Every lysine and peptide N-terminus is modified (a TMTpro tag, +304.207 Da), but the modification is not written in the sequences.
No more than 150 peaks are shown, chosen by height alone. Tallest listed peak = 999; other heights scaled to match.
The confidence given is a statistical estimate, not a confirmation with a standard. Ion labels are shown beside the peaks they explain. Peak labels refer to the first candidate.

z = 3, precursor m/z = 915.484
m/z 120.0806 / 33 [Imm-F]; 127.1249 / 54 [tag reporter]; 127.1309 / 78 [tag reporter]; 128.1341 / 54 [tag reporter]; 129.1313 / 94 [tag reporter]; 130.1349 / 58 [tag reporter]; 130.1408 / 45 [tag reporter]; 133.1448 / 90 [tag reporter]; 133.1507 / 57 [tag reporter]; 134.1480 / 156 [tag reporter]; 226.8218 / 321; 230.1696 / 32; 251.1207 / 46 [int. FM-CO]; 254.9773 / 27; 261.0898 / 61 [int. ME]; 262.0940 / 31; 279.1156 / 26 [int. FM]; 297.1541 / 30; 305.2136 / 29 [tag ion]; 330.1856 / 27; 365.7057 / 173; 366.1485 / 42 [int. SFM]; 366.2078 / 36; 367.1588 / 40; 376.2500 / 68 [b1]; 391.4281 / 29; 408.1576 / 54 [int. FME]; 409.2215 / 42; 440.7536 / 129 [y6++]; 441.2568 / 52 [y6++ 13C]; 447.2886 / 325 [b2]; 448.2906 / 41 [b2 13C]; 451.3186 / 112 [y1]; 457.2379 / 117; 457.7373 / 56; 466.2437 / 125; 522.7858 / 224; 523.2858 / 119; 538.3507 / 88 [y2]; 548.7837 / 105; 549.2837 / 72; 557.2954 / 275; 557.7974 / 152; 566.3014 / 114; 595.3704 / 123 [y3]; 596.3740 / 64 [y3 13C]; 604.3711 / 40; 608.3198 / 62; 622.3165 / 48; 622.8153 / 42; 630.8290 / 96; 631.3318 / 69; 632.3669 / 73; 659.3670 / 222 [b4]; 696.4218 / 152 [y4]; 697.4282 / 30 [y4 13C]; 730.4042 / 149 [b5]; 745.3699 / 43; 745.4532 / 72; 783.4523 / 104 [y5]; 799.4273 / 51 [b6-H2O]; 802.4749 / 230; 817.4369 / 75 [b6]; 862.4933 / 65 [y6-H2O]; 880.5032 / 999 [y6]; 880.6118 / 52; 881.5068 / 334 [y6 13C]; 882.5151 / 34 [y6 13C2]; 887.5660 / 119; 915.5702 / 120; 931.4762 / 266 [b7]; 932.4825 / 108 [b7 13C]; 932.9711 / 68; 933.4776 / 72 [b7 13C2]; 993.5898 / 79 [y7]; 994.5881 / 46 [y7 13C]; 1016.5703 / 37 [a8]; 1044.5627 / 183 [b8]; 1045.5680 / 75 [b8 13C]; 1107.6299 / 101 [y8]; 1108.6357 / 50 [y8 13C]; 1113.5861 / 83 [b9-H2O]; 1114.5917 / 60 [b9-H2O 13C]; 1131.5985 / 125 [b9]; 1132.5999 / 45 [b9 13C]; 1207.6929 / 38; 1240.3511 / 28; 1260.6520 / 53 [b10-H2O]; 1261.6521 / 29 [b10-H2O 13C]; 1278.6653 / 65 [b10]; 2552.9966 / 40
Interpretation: AAPDASNISFMEVNLPSTGSK
Certainty: 99%
Runners-up: none in contention
PTMs: only the fixed ones
Formula: C107[13C]14H196N26[15N]4O39S
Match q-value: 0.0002
Source protein: Cytochrome c domain-containing protein (Bd2528, Q6MK82)
Taxon: Bdellovibrio bacteriovorus
Measured neutral mass: 2743.430 Da
Residues whose order the peaks leave open: P3-D4, M11-V13

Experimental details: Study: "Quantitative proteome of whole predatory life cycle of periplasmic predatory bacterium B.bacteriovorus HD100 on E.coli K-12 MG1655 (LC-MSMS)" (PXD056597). The sample is from Bdellovibrio bacteriovorus HD100. Sample details: strain: HD100 and K-12 MG1655; material: cell pellet; genotype: wild type; medium: Ca/HEPES buffer. Protease: trypsin. MS used: Orbitrap Fusion Lumos.